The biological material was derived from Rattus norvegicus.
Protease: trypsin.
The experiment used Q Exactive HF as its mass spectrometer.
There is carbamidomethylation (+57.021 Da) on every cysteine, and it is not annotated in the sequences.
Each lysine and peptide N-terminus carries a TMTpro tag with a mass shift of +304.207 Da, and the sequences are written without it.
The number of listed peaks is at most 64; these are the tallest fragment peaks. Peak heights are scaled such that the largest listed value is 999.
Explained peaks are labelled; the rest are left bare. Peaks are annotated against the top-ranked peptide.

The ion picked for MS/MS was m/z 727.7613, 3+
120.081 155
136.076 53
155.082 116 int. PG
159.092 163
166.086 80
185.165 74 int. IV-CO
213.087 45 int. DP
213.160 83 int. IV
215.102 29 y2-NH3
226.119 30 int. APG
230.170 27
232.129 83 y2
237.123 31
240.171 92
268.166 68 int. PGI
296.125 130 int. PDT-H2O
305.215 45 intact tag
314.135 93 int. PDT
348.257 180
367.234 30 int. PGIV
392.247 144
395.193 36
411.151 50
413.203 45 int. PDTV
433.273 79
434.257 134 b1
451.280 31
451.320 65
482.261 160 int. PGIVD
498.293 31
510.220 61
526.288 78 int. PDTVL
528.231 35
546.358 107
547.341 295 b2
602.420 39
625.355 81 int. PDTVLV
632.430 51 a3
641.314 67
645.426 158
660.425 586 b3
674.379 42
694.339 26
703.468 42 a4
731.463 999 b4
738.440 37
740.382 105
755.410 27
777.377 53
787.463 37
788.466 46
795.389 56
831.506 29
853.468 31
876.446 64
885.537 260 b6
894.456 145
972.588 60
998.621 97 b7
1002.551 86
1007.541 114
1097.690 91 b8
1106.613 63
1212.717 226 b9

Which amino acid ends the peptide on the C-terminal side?
Asparagine, i.e. N.

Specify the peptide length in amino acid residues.
Peptide length = 18 residues.

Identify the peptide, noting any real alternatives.
ELLAPGIVDPDTVLVLVN
Certainty: 99%

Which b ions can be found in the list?
b1, b2, b3, b4, b6, b7, b8 and b9.

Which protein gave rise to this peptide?
Serpin B6 (Serpinb6a, A0ABK0LM84), residues 214 to 231.

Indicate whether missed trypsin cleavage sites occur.
There are none.